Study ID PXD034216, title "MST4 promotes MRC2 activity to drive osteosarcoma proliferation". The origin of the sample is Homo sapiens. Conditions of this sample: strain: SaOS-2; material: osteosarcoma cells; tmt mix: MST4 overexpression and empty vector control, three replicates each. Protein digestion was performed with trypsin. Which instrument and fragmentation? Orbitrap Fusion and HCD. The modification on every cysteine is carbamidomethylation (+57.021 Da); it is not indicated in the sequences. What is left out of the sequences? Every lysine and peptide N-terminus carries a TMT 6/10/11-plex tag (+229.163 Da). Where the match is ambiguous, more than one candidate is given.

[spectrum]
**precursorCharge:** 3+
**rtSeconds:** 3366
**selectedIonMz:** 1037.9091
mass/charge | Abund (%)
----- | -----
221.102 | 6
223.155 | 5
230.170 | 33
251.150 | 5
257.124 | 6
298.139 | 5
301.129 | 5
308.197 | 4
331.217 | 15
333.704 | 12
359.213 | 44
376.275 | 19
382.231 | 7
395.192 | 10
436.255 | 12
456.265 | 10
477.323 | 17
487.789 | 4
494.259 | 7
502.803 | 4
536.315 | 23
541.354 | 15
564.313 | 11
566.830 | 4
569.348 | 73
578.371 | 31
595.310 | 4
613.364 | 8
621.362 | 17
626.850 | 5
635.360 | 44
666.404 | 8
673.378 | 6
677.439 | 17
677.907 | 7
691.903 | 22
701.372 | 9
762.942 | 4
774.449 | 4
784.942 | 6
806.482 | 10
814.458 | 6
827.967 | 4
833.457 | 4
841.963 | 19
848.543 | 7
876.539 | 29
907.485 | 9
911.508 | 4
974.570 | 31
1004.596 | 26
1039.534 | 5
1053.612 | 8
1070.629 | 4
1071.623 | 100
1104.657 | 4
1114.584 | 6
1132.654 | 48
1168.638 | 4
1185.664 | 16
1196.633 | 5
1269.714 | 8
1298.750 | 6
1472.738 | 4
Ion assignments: y_1 (376.275); y_2 (477.323); y_3 (578.371); y_4 (677.439); y_5 (806.482); y_7 (974.570); y_7^2 (487.789); y_8 (1071.623); y_8^2 (536.315); y_9 (1185.664); y_10 (1298.750); b_1 (359.213); b_2 (456.265); b_3 (569.348); b_4 (666.404); b_6 (876.539); b_7 (1004.596); b_8 (1132.654); b_9 (1269.714); b_9^2 (635.360); b_10^2 (691.903); b_11^2 (784.942); b_12^2 (841.963); b_13^2 (907.485); y_8-18 (1053.612); y_9-17 (1168.638); b_9-17^2 (626.850); b_12-17^2 (833.457); a_1 (331.217); a_3 (541.354); a_6 (848.543); a_8 (1104.657); int HI-28 (223.155); int HI (251.150); int QQ (257.124); int PAE (298.139); int WN (301.129); int PLP (308.197); int PPAE (395.192); int PPIQ (436.255); int PPAEV (494.259); int PPIQQ (564.313); int PPAEVT (595.310); int PPIQQH (701.372); cleaved tag (230.170)
Potential peptides: {"EPLPPIQQHIWNMLNPPAEVTTK": "99%"}
Chemical formula: C137[13C]8H229N33[15N]2O38S
Calculated mass: 3110.6993 Da
Explained intensity: 87%
Bonds covered: 20 of 22
Protein match: X-ray repair cross-complementing protein 5 (XRCC5, P13010)
Residues: 503-525
Residues whose order the peaks leave open: P5-I6, P17-A18